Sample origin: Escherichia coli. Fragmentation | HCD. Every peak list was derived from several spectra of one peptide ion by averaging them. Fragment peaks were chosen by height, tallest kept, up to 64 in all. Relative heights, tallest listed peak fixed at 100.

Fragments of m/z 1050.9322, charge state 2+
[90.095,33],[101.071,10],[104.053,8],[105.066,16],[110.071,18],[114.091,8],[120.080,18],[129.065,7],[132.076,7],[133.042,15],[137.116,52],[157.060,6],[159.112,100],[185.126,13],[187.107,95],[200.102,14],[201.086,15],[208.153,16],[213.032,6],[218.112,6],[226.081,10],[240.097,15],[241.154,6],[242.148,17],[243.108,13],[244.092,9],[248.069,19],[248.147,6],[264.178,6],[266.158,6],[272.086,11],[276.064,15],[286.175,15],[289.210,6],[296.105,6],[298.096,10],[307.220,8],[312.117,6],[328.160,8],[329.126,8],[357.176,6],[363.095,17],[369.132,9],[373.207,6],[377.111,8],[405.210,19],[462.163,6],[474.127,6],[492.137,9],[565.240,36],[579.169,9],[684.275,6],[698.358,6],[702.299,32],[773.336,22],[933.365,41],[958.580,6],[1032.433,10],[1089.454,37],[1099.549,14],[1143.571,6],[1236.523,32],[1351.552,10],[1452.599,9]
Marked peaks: 187.107 -> b2, 286.175 -> b3, 373.207 -> b4, 159.112 -> a2, 312.117 -> int CAH, 363.095 -> int SC[+57.0215]D, 377.111 -> int C[+57.0215]DT, 462.163 -> int VSC[+57.0215]D, 492.137 -> int C[+57.0215]DTD, 110.071 -> imm H, 120.080 -> imm F, 133.042 -> imm C(cam)
Possible sequences:
1) SVVSC[+57.0215]DTDFGVCAHC[+125.0477]YGR, probability 0.60